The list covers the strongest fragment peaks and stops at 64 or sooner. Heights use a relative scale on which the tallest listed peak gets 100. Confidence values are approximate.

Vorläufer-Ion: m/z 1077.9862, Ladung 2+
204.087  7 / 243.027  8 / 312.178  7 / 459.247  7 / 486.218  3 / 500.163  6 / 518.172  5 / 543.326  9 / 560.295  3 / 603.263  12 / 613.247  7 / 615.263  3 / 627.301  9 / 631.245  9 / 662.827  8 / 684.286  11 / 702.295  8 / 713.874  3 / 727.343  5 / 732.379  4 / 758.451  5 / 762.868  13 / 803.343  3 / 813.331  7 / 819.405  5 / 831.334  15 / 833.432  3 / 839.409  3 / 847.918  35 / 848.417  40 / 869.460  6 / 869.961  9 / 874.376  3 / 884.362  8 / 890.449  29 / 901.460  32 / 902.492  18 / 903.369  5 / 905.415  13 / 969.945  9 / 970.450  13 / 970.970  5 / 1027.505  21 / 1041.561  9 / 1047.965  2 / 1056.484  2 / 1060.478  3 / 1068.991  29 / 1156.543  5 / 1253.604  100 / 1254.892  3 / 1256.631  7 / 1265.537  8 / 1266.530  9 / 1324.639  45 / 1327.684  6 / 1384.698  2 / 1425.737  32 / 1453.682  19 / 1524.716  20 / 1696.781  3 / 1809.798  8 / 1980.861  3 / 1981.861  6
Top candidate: SEEDGLAEAPEHGTTATFHR
Match confidence: 0.99
Formula: C90H135N27O35
Monoisotopic mass: 2153.9614 Da
Precursor error: -1.6 ppm
Explained intensity: 70%
From protein: Proprotein convertase subtilisin/kexin type 9 (PCSK9, Q8NBP7)
Location: 47-66
Organism: Homo sapiens
Residues whose order the peaks leave open: S1-E2, E3-D4, T15-A16
Peak assignments: 1253.604 y11; 1324.639 y12; 848.417 y16²⁺+i; 847.918 y16²⁺; 1068.991 precursor-H2O²⁺; 890.449 y8; 1027.505 y9; 1524.716 y14; 1453.682 y13; 831.334 b8; 970.450 y18²⁺+i; 762.868 y14²⁺; 684.286 b7-H2O; 627.301 y11²⁺; 1266.530 b12+i; 969.945 y18²⁺; 702.295 b7; 662.827 y12²⁺; 1265.537 b12; 884.362 b9-H2O; 813.331 b8-H2O; 613.247 b6-H2O; 459.247 y3; 312.178 y2; 500.163 b5-H2O; 1981.861 b19+i; 518.172 b5; 727.343 y13²⁺; 1156.543 y10; 819.405 y15²⁺; 732.379 y6; 560.295 y4; 1980.861 b19; 839.409 y16-NH3²⁺; 803.343 a8; 833.432 y7

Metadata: The specimen is from Homo sapiens. Sample details: health: colorectal cancer. Digest: trypsin. The mass spectrometer used was Q Exactive, with HCD as the fragmentation method.